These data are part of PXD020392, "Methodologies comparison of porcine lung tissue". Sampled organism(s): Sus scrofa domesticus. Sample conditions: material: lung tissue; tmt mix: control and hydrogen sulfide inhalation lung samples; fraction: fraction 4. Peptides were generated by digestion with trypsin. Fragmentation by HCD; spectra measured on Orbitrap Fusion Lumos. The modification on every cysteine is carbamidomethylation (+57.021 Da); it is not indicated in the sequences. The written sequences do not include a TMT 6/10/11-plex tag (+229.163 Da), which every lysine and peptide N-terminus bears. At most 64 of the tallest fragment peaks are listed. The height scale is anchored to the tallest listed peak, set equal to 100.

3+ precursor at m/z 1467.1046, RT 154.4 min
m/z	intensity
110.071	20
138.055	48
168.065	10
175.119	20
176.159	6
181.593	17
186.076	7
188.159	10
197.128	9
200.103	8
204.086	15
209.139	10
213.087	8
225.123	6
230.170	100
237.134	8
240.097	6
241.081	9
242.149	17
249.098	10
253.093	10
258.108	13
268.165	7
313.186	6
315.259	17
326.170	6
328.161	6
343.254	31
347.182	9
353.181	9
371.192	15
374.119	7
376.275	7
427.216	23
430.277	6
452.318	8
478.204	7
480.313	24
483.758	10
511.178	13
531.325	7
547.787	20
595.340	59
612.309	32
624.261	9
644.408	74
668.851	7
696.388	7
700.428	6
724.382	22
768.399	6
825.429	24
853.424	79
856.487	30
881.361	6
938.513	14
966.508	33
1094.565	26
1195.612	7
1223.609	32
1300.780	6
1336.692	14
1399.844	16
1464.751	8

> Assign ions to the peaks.
175.119: y1+
430.277: y4+
531.325: y5+
644.408: y6+
856.487: y8+
1300.780: y10+
1399.844: y11+
700.428: y11++
343.254: b1+
480.313: b2+
595.340: b3+
724.382: b4+
853.424: b5+
427.216: b5++
966.508: b6+
483.758: b6++
1094.565: b7+
547.787: b7++
1223.609: b8+
612.309: b8++
1336.692: b9+
668.851: b9++
1464.751: b10+
768.399: b11++
315.259: a1+
452.318: a2+
696.388: a4+
825.429: a5+
938.513: a6+
1195.612: a8+
200.103: internal-QA
209.139: internal-HV-CO
213.087: internal-PD
237.134: internal-HV
240.097: internal-QE-H2O
242.149: internal-IQ
253.093: internal-HD
258.108: internal-QE
313.186: internal-LQA
326.170: internal-PDL
328.161: internal-QAQ
353.181: internal-EIQ-H2O
371.192: internal-EIQ
374.119: internal-DEE
511.178: internal-HDEE
110.071: Imm-H
230.170: tag ion

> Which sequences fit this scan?
  LHDEEIQELQAQIQEQHVQIDMDVSKPDLTAALR, probability 0.99

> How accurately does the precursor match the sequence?
The theoretical m/z is 1467.1038, which gives an error of +0.6 ppm.

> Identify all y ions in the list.
y1, y4, y5, y6, y8, y10 and y11.